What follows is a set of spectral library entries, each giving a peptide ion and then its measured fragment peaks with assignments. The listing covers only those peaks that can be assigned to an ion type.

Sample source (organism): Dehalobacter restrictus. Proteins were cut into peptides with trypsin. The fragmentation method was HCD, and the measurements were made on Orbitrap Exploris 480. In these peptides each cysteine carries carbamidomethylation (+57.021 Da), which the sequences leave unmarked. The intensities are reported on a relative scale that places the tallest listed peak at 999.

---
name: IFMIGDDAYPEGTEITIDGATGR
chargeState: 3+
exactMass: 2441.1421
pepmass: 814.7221
mz: [120.081,136.076,175.119,187.144,199.108,215.139,227.103,232.141,233.165,261.160,279.117,284.125,288.083,333.188,350.135,357.177,359.120,385.172,392.200,401.167,404.226,461.247,505.284,514.215,576.273,627.299,689.358,699.846,708.852,772.394,790.405,863.396,903.489,998.466,1026.460,1032.532,1133.582,1172.593,1190.601,1319.646,1398.686,1416.697]
intensity: [107,229,60,111,101,87,188,69,275,486,36,126,39,85,37,60,71,78,236,36,49,770,42,194,698,81,478,116,186,40,999,102,427,35,162,175,53,37,188,74,121,184]
annotation: ["Imm-F","Imm-Y","y1","int. IT-CO","int. PE-CO","int. IT","int. PE","y2","a2","b2","int. FM","int. PEG","int. GDD","y3","int. DAY","int. IDGA","int. GDDA","int. PEGT","b3","int. IGDD","y4","y5","b4","int. PEGTE","y6","int. PEGTEI","y7","y14-H2O++","y14++","y8-H2O","y8","b8","y9","a9","b9","y10","y11","y12-H2O","y12","y13","y14-H2O","y14"]
Confidence: confident

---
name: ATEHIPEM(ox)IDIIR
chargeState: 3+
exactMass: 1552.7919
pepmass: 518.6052
mz: [110.071,145.097,173.092,175.119,288.203,368.157,374.138,380.193,401.287,439.193,516.314,524.283,552.278,629.398,778.371,938.533,1002.530]
intensity: [667,132,147,638,150,146,189,144,471,296,999,143,594,607,280,245,134]
annotation: ["Imm-H","a2","b2","y1","y2","int. TEH","int. PEM(ox)","int. EHI","y3","b4","y4","a5","b5","y5","b7","y8-CH4SO","y8"]
Confidence: confident

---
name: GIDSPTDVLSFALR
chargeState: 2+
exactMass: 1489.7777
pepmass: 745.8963
mz: [120.081,143.118,157.097,171.113,175.071,175.119,185.092,185.128,199.108,203.066,229.119,258.145,268.129,286.140,288.203,296.124,314.135,316.151,345.176,355.161,359.240,373.172,401.166,413.203,470.223,506.308,526.288,550.807,559.814,593.340,613.319,651.839,706.424,805.492,920.519,1003.551,1021.566,1100.609,1118.620,1187.639,1205.651,1302.669,1320.679]
intensity: [49,904,45,471,64,144,31,45,84,196,42,30,26,275,40,37,156,25,31,43,86,98,59,89,20,123,32,25,217,409,22,20,565,347,355,25,367,61,999,23,230,45,301]
annotation: ["Imm-F","a2","int. SP-CO","b2","int. DS-CO","y1","int. SP","int. AL","int. PT","int. DS","int. ID","a3","b3-H2O","b3","y2","int. PTD-H2O","int. PTD","int. IDS","a4","b4-H2O","y3","b4","int. DSPT","int. IDSP","b5","y4","int. PTDVL","y10-H2O++","y10++","y5","int. PTDVLS","y12-H2O++","y6","y7","y8","y9-H2O","y9","y10-H2O","y10","y11-H2O","y11","y12-H2O","y12"]
Confidence: confident

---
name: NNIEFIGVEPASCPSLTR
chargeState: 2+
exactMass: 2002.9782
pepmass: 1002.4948
mz: [120.081,175.119,201.098,212.067,228.135,229.093,243.134,276.167,277.119,314.182,325.151,342.177,357.177,385.171,389.252,390.202,443.226,454.193,471.220,504.245,556.309,573.335,590.293,600.275,601.261,618.288,703.377,714.344,731.371,733.367,771.367,788.394,820.398,870.437,887.467,891.434,970.480,971.463,988.487,1099.519,1117.530,1216.599,1255.612,1273.620,1386.704,1533.772,1662.815]
intensity: [21,43,26,72,32,483,38,32,22,38,99,306,31,17,18,55,22,100,250,26,28,110,41,30,93,148,17,42,35,53,32,24,51,21,18,21,18,33,808,53,470,159,30,999,269,167,126]
annotation: ["Imm-F","y1","a2","b2-NH3","int. NI","b2","int. IE","y2","int. EF","a3","b3-NH3","b3","int. NIE","int. EPAS","y3","int. IEF","a4","b4-NH3","b4","int. NIEF","y5-NH3","y5","a5","b5-H2O","b5-NH3","b5","a6","b6-NH3","b6","y6","b7-NH3","b7","y7","b8-NH3","b8","y8","y9-H2O","y9-NH3","y9","y10-H2O","y10","y11","y12-H2O","y12","y13","y14","y15"]
Confidence: confident